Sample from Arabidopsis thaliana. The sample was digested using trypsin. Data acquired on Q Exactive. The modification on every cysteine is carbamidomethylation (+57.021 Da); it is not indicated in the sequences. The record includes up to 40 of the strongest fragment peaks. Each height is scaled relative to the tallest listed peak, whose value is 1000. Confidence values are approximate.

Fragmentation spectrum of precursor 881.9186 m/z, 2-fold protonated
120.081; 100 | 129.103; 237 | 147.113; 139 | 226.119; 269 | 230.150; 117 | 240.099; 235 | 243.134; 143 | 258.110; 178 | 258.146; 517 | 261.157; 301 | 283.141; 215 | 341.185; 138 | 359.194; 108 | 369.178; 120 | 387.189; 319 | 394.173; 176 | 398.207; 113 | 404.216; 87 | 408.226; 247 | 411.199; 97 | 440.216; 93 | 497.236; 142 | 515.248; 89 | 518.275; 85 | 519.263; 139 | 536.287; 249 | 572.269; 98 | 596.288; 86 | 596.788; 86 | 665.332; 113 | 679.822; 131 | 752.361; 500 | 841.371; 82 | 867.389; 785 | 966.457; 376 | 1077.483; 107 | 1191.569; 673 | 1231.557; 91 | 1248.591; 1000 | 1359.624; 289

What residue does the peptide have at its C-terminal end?
Lysine (K).

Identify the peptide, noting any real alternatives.
1. SGIEQGPQVDSEQFNK	very strong, 99%

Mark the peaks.
120.081 (imm(F)) | 129.103 (y1-H2O) | 147.113 (y1) | 226.119 (int. PQ) | 230.150 (a3) | 240.099 (int. EQ-H2O) | 243.134 (int. IE) | 258.110 (int. EQ) | 258.146 (b3) | 261.157 (y2) | 283.141 (int. QGP) | 359.194 (a4) | 369.178 (b4-H2O) | 387.189 (b4) | 408.226 (y3) | 411.199 (int. QGPQ) | 440.216 (int. PQVD) | 497.236 (b5-H2O) | 515.248 (b5) | 518.275 (y4-H2O) | 519.263 (y4-NH3) | 536.287 (y4) | 572.269 (b6) | 596.288 (y10++) | 596.788 (y10++ iso1) | 665.332 (y5) | 679.822 (y12-H2O++) | 752.361 (y6) | 867.389 (y7) | 966.457 (y8) | 1077.483 (y9-NH3) | 1191.569 (y10) | 1231.557 (y11-NH3) | 1248.591 (y11) | 1359.624 (y12-NH3)